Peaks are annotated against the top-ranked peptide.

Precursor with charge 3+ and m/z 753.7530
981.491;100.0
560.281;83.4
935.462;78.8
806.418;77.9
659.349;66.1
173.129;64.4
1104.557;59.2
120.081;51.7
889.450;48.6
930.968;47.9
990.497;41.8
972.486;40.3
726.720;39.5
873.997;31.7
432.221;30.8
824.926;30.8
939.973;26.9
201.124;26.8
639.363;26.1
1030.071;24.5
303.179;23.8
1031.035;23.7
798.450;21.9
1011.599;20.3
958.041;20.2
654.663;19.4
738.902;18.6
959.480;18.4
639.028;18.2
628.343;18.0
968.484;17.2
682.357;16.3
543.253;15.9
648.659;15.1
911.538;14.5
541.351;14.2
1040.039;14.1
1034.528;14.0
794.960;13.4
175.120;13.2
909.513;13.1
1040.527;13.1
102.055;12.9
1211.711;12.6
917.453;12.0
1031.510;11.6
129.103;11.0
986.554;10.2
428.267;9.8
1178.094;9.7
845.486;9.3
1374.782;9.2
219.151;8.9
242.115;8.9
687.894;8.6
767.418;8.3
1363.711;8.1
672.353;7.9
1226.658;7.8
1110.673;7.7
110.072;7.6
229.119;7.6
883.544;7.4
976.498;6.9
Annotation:
* 175.120 = y1 +R
* 428.267 = y4 +PGV
* 541.351 = y5 +I
* 883.544 = y8 +VKD
* 1011.599 = y10 +GA
* 1110.673 = y11 +V
* 1211.711 = y12 +T
* 1374.782 = y13 +Y
* 687.894 = y13 2+
* 794.960 = y15 2+ +TL
* 845.486 = y16 2+ +T
* 873.997 = y17 2+ +G
* 909.513 = y18 2+ +A
* 958.041 = y19 2+ +P
* 986.554 = y20 2+ +G
* 1030.071 = y21 2+ +S
* 201.124 = b2 +SI
* 173.129 = a2
* 242.115 = int. SGP
Top candidate: SISGPAGTTLYTVGAVKDIPGVR
Certainty: near certain
Next best: none
Modified residues: none
Explained intensity: 21%
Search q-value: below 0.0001
Order not shown by the fragments: S1-I2, T9-L10, G14-A15, V16-D18, P20-V22
Apparently also in the isolation window: SLGRVDGLINNSHLGDETTVEFVQEGAR, 4+, precursor 754.13. Ions: y3 303.179, y4 432.221, y5 560.281, b6 628.343, y6 659.349, b8 798.450, y7 806.418, b9 911.538, y8 935.462, y9 1034.528, b12 1226.658, b13 1363.711

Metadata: The material is from Desulfofundulus sp. TPOSR. Recorded for this sample: strain: TPOSR (DSM 110707); genome: GCF_011393055.1; material: cells; treatment: lactate (20 mM) as electron donor; time: mid-exponential phase. Enzyme used for proteolysis: trypsin. The spectra come from Orbitrap Exploris 480, and fragmentation was by HCD.